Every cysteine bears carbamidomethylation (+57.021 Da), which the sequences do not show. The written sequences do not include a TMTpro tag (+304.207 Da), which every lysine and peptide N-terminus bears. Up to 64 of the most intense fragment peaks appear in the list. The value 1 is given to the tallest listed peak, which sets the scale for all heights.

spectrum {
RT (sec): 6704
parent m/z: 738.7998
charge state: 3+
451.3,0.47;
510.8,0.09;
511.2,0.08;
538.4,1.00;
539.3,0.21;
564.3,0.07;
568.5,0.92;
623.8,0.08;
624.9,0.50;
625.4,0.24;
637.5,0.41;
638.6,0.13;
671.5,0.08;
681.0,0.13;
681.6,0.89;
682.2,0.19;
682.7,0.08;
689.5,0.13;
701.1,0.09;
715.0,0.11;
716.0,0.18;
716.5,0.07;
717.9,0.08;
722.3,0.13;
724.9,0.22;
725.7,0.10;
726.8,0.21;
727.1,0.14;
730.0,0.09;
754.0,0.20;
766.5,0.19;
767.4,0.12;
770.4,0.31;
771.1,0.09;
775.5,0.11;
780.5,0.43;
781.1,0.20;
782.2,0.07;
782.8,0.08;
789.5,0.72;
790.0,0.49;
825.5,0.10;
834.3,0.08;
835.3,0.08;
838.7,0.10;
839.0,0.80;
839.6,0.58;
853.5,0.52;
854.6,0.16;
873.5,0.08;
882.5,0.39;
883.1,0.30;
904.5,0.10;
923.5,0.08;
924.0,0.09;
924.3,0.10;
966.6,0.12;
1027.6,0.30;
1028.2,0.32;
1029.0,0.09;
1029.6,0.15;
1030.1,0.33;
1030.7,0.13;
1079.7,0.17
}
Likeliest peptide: KALVDILSEVSK (confidence 99%)
Mods: only the fixed ones | Mass error: -1.8 ppm | Intensity explained: 54% | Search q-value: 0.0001 | Protein match: Myb-binding protein 1A (MYBBP1A, Q9BQG0) | Position in protein: 179-190 | Order not fixed by the main ion series: K1-V4
Peak annotations: 451.3 (y1), 511.2 (b4^2), 538.4 (y2), 539.3 (y2 M+1), 568.5 (b5^2), 624.9 (b6^2), 637.5 (y3), 638.6 (y3 M+1), 681.6 (b7^2), 724.9 (b8^2), 766.5 (y4), 780.5 (a2), 789.5 (b9^2), 839.0 (b10^2), 853.5 (y5), 854.6 (y5 M+1), 882.5 (b11^2), 966.6 (y6), 1079.7 (y7)

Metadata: Species sampled: Homo sapiens. Sample details: material: cultured cells; mixed conditions: mesothelioma patient-derived cell lines 7T, 8T, 13T and healthy primary control cells. The digest was prepared with trypsin. Acquisition details: instrument Orbitrap Fusion Lumos, fragmentation CID. Fragment tolerance: 0.5 m/z.